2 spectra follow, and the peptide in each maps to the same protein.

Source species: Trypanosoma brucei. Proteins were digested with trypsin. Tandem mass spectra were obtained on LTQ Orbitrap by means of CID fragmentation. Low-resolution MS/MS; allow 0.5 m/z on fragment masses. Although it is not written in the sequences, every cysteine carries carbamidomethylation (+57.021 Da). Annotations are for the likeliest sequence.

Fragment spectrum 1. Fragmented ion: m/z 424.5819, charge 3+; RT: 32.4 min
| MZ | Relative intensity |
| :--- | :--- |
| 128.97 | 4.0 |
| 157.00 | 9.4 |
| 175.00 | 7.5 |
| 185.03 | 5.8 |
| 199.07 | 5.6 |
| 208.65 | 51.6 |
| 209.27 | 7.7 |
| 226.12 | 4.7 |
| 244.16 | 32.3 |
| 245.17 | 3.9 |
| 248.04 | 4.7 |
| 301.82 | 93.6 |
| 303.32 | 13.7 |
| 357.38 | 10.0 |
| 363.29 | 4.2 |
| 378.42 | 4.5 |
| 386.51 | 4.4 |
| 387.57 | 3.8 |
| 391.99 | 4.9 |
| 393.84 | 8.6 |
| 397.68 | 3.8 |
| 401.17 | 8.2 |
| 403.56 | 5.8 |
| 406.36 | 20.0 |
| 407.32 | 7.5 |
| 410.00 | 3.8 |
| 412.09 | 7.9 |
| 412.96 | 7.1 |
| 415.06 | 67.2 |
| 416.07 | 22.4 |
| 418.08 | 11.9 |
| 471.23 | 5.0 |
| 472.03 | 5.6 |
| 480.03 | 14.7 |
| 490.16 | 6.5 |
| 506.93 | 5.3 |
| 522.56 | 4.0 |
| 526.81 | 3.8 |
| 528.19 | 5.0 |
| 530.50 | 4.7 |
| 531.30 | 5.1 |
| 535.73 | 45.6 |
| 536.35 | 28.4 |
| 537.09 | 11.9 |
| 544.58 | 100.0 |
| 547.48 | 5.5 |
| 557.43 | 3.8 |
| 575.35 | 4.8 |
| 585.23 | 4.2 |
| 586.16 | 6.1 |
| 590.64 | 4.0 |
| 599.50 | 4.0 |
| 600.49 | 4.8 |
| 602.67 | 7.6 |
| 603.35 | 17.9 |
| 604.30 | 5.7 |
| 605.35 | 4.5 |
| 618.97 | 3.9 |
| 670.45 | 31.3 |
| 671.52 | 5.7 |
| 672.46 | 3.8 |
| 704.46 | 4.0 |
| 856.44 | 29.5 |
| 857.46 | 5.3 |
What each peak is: y1 +R (175.00) | y2 +K (303.32) | y3^2+ +L (208.65) | y4 +D (531.30) | y5^2+ +A (301.82) | y8^2+ +KLD (480.03) | y9^2+ +E (544.58) | y10^3+ +I (401.17) | b2 +AI (185.03) | b6 (670.45) | b8 +AD (856.44) | y1-18 or a2 (157.00) | b6 M+1 (671.52) | b8 M+1 (857.46)
Assignment: AIEKLDADLKR
Match confidence: very strong

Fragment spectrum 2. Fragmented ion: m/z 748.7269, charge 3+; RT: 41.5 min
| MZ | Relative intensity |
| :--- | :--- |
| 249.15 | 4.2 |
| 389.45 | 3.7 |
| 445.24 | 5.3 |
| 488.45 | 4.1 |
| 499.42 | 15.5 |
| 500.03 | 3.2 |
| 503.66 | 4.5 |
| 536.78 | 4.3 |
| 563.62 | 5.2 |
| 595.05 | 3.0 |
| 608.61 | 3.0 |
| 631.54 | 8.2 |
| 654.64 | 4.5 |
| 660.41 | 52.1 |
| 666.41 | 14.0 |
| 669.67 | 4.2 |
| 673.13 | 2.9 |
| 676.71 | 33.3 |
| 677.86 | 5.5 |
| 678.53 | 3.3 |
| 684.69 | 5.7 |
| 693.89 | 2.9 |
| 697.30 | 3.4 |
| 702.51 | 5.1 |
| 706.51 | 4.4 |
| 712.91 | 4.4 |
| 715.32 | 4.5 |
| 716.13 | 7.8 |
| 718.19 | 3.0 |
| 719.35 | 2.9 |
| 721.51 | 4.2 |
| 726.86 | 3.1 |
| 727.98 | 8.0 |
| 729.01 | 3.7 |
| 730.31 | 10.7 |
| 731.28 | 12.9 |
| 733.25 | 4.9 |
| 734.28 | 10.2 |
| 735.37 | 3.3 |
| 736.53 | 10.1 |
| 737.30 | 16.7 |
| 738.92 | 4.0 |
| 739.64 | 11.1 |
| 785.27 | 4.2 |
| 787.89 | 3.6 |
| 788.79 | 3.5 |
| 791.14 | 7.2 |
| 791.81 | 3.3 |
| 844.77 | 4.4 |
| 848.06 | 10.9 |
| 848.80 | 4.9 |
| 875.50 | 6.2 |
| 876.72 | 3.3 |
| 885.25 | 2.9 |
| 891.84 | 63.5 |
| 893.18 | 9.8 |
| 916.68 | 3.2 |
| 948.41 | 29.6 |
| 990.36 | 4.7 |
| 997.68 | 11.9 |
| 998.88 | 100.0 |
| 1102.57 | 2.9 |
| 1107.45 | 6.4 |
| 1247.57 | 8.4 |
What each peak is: y5 (631.54) | y9 (997.68) | y9^2+ (499.42) | y10^2+ +K (563.62) | y12^2+ +PE (676.71) | y13^2+ +D (734.28) | y14^2+ +N (791.14) | y15^2+ +N (848.06) | y16^2+ +S (891.84) | y17^2+ +I (948.41) | y18^2+ +T (998.88) | y18^3+ (666.41) | b2 +TF (249.15) | b11 (1247.57) | b8-18 (875.50) | y18-18^3+ or y18-17^3+ (660.41)
Assignment: TFTISNNDPEKPGVLQQSLR
Match confidence: very strong

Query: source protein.
Kinesin-like protein (Tb06.28P18.680, Q585N4).

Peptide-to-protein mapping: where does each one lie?
TFTISNNDPEKPGVLQQSLR (107-126), AIEKLDADLKR (468-478).

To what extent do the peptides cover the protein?
31/628 residues (5%).